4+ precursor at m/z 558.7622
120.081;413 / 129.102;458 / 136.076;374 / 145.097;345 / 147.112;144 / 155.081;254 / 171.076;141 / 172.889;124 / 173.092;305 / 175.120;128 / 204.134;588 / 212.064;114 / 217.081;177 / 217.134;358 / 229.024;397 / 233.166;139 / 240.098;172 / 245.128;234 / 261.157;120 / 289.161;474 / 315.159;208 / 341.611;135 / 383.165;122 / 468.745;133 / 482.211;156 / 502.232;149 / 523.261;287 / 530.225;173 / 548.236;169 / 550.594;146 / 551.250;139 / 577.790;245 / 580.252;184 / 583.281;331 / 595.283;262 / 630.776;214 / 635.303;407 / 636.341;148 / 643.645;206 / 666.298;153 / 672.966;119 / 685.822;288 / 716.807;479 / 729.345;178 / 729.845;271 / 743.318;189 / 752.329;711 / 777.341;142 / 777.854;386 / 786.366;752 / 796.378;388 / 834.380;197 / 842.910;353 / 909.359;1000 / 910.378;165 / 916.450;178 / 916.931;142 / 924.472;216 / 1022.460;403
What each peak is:
147.112	y(1) +K
204.134	y(2) +G
796.378	y(7)
924.472	y(8) +K
577.790	y(10)^2+ +TE
635.303	y(11)^2+ +D
685.822	y(12)^2+ +T
729.345	y(13)^2+ +S
786.366	y(14)^2+ +N
842.910	y(15)^2+ +I
916.450	y(16)^2+ +F
643.645	y(17)^3+ +P
217.081	b(2) +ES
548.236	b(5) +SPF
129.102	y(1)-18
777.854	y(14)-17^2+
834.380	y(15)-17^2+
530.225	b(5)-18
120.081	imm. F
136.076	imm. Y
729.845	y(13)^2+ 13C
Peptide: ESSPFINSTDTEKGKEYDGK [0.99]
Modifications: none
Theoretical neutral mass: 2231.0230 Da
Intensity explained: 41%
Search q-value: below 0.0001
Precursor neutral mass: 2231.020 Da
Order not fixed by the main ion series: E1-S2, T11-E12, G14-D18

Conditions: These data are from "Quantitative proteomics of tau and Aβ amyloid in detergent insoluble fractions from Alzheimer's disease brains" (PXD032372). The sample was sourced from Homo sapiens. Sample details: material: frontal cortex; clinical group: Alzheimer's disease. Digestion enzyme: trypsin. For these measurements the instrument was Orbitrap Eclipse and fragmentation was done by HCD.